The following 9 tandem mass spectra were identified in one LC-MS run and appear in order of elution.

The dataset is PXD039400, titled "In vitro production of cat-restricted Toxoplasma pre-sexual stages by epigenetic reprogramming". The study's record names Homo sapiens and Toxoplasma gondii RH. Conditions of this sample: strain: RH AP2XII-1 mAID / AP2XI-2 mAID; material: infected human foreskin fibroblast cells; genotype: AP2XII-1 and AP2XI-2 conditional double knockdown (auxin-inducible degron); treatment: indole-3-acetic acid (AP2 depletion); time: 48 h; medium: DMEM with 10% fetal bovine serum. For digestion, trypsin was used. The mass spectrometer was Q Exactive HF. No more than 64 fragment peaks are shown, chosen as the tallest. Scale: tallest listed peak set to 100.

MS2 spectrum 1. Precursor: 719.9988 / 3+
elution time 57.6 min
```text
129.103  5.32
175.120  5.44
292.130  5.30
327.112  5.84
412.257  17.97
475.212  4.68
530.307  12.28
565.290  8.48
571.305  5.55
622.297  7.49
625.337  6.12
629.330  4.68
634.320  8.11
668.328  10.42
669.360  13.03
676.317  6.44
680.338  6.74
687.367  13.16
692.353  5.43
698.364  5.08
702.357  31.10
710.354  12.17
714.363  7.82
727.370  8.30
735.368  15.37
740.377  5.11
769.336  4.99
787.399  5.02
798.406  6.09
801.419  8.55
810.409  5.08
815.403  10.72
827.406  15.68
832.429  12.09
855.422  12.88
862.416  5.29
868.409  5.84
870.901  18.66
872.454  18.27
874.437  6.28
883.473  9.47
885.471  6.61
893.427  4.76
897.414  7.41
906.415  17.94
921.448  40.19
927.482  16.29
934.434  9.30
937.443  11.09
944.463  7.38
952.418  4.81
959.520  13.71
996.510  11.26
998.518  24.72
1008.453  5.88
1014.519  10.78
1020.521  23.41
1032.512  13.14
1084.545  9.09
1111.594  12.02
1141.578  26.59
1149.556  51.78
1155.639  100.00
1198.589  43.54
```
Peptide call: GAFAASGTC[Carbamidomethyl]HGGPDAVGDGLGQR (prob. 99%)
Peak assignments: 175.120 [y1]; 530.307 [y5]; 668.328 [y14^2]; 702.357 [y7]; 801.419 [y8]; 870.901 [y18^2]; 897.414 [y19-H2O^2]; 906.415 [y19^2]; 1084.545 [y11]; 1198.589 [y13]

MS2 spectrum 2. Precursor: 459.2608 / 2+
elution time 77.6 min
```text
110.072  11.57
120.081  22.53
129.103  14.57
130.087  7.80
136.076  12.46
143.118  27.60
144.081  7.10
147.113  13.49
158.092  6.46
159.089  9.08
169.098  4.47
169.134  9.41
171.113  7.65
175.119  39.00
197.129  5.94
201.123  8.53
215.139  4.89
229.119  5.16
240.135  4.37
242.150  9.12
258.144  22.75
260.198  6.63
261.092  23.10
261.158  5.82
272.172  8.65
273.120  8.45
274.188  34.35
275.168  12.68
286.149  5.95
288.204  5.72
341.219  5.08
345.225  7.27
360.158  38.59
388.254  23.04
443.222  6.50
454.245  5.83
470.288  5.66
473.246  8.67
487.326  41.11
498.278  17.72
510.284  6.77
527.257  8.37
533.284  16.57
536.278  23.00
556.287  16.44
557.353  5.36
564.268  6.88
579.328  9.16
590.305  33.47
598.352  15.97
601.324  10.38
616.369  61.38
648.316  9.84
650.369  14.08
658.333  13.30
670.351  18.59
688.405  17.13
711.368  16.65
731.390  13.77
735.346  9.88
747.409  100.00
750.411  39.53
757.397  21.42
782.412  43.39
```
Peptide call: GLMEVIQK (prob. 99%)
Peak assignments: 129.103 [y1-H2O]; 130.087 [y1-NH3]; 143.118 [a2]; 147.113 [y1]; 171.113 [b2]; 258.144 [y2-NH3]; 275.168 [y2]; 341.219 [VIQ internal]; 360.158 [MEV internal]; 388.254 [y3]; 473.246 [LMEV internal]; 487.326 [y4]; 598.352 [y5-H2O]; 616.369 [y5]; 747.409 [y6]

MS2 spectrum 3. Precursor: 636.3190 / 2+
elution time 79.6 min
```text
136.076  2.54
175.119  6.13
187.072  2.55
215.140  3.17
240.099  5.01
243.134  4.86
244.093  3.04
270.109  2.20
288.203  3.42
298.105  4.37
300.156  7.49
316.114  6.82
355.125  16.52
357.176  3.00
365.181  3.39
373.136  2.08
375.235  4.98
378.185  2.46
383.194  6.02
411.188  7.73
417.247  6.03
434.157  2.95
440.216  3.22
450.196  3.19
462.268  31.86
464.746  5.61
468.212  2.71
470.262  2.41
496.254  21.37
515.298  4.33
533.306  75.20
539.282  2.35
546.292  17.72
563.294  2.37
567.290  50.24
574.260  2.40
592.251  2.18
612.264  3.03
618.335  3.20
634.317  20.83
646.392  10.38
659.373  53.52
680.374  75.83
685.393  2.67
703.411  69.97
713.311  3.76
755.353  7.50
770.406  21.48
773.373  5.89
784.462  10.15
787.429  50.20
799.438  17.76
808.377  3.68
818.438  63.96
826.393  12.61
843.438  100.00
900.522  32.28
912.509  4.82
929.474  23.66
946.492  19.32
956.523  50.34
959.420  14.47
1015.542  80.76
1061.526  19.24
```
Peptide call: EGELYLAGTYR (prob. 99%)
Peak assignments: 136.076 [imm Y]; 175.119 [y1]; 187.072 [b2]; 298.105 [b3-H2O]; 300.156 [GEL internal]; 316.114 [b3]; 411.188 [b4-H2O]; 496.254 [y4]; 567.290 [y5]; 680.374 [y6]; 843.438 [y7]; 956.523 [y8]

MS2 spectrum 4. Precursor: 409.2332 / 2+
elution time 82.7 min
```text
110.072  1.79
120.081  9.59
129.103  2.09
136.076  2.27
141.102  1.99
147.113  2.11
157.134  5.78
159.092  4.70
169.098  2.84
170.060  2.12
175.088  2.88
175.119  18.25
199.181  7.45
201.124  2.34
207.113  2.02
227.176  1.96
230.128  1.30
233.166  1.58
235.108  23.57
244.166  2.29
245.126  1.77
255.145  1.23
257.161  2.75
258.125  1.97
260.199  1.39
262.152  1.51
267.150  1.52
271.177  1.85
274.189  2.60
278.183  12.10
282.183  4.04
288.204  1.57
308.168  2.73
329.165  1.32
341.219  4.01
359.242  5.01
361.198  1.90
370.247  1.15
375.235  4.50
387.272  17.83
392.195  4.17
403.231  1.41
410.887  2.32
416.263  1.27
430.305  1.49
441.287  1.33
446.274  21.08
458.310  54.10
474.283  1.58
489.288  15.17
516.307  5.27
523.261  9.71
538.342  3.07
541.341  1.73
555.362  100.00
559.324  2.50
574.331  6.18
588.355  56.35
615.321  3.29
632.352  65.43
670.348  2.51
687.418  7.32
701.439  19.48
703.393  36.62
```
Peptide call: DFPAIVR (prob. 99%)
Peak assignments: 120.081 [imm F]; 141.102 [PA-CO internal]; 169.098 [PA internal]; 175.119 [y1]; 235.108 [a2]; 257.161 [y2-NH3]; 274.189 [y2]; 278.183 [y5^2]; 282.183 [PAI internal]; 370.247 [y3-NH3]; 387.272 [y3]; 441.287 [y4-NH3]; 458.310 [y4]; 555.362 [y5]

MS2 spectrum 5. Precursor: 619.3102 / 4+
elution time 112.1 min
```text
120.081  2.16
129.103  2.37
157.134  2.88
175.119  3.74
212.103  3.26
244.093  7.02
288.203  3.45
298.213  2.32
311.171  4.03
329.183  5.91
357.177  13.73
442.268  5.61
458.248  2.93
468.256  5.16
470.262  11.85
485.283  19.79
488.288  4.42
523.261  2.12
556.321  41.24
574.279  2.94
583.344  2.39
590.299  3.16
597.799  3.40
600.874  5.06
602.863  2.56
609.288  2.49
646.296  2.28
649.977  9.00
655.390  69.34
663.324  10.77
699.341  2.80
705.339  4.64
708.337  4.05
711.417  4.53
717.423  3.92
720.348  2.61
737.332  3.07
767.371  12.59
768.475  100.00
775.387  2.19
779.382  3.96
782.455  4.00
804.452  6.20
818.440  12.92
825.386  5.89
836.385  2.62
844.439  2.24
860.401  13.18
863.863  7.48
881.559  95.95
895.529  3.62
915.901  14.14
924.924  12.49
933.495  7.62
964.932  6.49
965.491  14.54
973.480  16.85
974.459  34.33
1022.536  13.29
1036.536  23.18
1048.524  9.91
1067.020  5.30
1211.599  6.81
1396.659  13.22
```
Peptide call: ASALAIVEADHNAYDESTKAEIR (prob. 99%)
Peak assignments: 175.119 [y1]; 212.103 [b3-H2O]; 288.203 [y2]; 298.213 [LAI internal]; 311.171 [KAE-H2O internal]; 329.183 [KAE internal]; 442.268 [KAEI internal]; 458.248 [y8-H2O^2]; 488.288 [y4]; 649.977 [y17^3]; 705.339 [b14-NH3^2]; 717.423 [y6]; 767.371 [y13^2]; 804.452 [y7]; 860.401 [y15^2]; 915.901 [y16-H2O^2]; 924.924 [y16^2]; 933.495 [y8]; 974.459 [y17^2]; 1048.524 [y9]; 1211.599 [y10]; 1396.659 [y12]
Likely co-fragmented peptide: GDAIILVAPVNR (2+), giving 244.093 [b3]; 357.177 [b4]; 470.262 [b5]; 485.283 [y4]; 556.321 [y5]; 583.344 [b6]; 655.390 [y6]; 768.475 [y7]; 881.559 [y8]

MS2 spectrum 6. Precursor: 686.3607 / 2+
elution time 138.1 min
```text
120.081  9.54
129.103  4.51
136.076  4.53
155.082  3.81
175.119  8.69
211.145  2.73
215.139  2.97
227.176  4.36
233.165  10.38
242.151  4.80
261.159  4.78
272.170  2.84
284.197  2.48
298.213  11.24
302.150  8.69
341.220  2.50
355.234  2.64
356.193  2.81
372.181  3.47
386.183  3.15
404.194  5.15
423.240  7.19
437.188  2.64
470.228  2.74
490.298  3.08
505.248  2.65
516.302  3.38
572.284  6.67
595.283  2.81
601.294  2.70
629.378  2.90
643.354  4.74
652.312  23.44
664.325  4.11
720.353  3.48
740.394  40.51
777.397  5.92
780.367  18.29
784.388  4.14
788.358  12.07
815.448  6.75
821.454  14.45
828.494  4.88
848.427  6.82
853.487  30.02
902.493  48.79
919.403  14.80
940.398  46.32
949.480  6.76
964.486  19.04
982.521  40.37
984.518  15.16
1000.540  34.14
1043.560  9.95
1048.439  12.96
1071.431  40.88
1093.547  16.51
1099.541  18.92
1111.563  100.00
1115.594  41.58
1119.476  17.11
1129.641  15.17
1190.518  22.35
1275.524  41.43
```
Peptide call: FLEEISYTTLR (prob. 99%)
Peak assignments: 120.081 [imm F]; 136.076 [imm Y]; 175.119 [y1]; 233.165 [a2]; 261.159 [b2]; 490.298 [y4]; 740.394 [y6]; 982.521 [y8]; 1093.547 [y9-H2O]; 1111.563 [y9]

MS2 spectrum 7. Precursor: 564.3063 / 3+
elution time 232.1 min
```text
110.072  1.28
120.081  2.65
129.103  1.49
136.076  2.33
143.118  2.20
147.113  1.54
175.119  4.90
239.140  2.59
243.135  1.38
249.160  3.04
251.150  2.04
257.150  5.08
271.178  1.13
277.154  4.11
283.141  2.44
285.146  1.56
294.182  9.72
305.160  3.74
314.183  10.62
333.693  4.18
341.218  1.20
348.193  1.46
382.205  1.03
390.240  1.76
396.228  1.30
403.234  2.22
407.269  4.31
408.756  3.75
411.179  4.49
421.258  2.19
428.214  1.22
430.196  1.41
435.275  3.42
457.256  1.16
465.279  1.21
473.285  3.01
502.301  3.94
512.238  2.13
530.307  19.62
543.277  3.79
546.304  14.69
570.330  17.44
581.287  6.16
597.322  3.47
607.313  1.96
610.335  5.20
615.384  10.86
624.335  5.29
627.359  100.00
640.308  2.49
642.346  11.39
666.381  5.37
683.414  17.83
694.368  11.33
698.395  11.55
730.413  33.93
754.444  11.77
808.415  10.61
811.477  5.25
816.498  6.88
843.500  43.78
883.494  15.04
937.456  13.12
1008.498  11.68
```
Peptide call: GIIHC[Carbamidomethyl]LNEAIYIFK (prob. 99%)
Peak assignments: 110.072 [imm H]; 120.081 [imm F]; 129.103 [y1-H2O]; 136.076 [imm Y]; 143.118 [a2]; 147.113 [y1]; 277.154 [y2-NH3]; 294.182 [y2]; 348.193 [AIY internal]; 390.240 [y3-NH3]; 407.269 [y3]; 411.179 [IHC[Carbamidomethyl] internal]; 421.258 [b4]; 428.214 [LNEA internal]; 570.330 [y4]; 581.287 [b5]; 666.381 [y5-NH3]; 683.414 [y5]; 694.368 [b6]; 754.444 [y6]; 808.415 [b7]; 883.494 [y7]; 937.456 [b8]; 1008.498 [b9]

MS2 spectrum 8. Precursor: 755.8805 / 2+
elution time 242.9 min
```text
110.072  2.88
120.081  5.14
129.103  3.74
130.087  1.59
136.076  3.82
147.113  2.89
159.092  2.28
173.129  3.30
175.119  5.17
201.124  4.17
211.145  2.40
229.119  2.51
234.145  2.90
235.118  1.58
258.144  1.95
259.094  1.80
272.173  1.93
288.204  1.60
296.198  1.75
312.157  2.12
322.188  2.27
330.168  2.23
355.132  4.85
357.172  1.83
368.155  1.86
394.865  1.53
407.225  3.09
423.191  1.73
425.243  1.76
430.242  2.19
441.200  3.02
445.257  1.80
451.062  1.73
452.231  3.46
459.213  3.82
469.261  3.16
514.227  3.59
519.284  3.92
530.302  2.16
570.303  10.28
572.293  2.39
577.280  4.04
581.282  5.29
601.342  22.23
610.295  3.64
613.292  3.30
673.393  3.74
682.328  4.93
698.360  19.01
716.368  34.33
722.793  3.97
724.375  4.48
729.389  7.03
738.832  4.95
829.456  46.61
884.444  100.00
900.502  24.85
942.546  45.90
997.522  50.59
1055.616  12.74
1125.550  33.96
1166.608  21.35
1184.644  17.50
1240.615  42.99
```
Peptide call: AAQNEIWQTFFR (prob. 99%)
Peak assignments: 120.081 [imm F]; 159.092 [imm W]; 175.119 [y1]; 322.188 [y2]; 368.155 [b4-NH3]; 452.231 [y3-NH3]; 469.261 [y3]; 514.227 [b5]; 570.303 [y4]; 698.360 [y5]; 884.444 [y6]; 997.522 [y7]; 1240.615 [y9]

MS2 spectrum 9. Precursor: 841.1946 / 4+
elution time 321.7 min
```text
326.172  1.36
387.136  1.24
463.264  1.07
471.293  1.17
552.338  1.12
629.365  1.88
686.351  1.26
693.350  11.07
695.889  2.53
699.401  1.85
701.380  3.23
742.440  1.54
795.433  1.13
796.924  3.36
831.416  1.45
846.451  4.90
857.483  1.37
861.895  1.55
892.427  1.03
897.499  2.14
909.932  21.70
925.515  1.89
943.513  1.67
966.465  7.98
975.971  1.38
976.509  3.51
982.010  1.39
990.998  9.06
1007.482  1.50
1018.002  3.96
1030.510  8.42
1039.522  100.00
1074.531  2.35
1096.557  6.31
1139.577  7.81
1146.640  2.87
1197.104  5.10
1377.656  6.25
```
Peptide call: LDPILFSALNSLPC[Carbamidomethyl]EVTEATHRPVPTAGDLK (prob. 90%)
Peak assignments: 326.172 [b3]; 387.136 [PC[Carbamidomethyl]E internal]; 471.293 [PILF internal]; 552.338 [b5]; 629.365 [PILFSA internal]; 693.350 [y19^3]; 699.401 [b6]; 701.380 [y7]; 796.924 [y15^2]; 846.451 [y16^2]; 857.483 [b8]; 897.499 [y9]; 990.998 [y18^2]; 1030.510 [y19-H2O^2]; 1039.522 [y19^2]; 1139.577 [y21^2]